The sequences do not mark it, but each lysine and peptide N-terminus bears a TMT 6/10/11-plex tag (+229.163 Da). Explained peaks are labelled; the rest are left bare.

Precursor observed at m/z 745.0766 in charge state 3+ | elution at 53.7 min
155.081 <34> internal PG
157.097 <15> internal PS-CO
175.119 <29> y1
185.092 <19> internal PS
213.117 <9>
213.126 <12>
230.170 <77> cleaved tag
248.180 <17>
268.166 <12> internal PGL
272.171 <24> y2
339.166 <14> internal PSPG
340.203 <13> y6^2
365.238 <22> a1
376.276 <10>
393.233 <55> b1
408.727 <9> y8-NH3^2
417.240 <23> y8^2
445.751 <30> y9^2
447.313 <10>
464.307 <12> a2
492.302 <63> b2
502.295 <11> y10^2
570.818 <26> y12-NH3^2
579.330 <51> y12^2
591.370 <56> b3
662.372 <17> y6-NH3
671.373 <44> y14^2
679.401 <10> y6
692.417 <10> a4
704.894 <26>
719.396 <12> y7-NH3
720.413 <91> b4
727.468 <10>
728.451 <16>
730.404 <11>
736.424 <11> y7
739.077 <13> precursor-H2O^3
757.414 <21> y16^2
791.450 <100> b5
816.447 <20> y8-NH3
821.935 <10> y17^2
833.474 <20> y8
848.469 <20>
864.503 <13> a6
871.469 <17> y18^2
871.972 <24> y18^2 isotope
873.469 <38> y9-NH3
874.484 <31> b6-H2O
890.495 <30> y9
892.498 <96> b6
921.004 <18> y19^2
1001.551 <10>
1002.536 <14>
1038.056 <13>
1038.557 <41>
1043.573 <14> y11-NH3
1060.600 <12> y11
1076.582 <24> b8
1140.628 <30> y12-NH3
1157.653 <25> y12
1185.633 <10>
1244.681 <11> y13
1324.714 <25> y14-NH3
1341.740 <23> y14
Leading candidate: YVVEATPSPGLGPGPGPRPR
P(correct): 0.99
Competing matches: none close
PTMs: only the fixed ones | Mass error: -6.2 ppm | From protein: Synaptopodin 2-like protein (SYNPO2L, F7DZH1) | Residues: 821-840 | Measured neutral mass: 2232.208 Da

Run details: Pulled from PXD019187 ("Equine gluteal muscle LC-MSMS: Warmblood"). Taxonomy: Equus caballus. Sample conditions: strain: Warmblood; material: gluteus medius muscle; mixed groups: myofibrillar myopathy and control horses in one TMT10 set; extract: RIPA buffer protein extract, tryptic peptides. Proteolysis was carried out with trypsin. Tandem mass spectra were obtained on Q Exactive HF.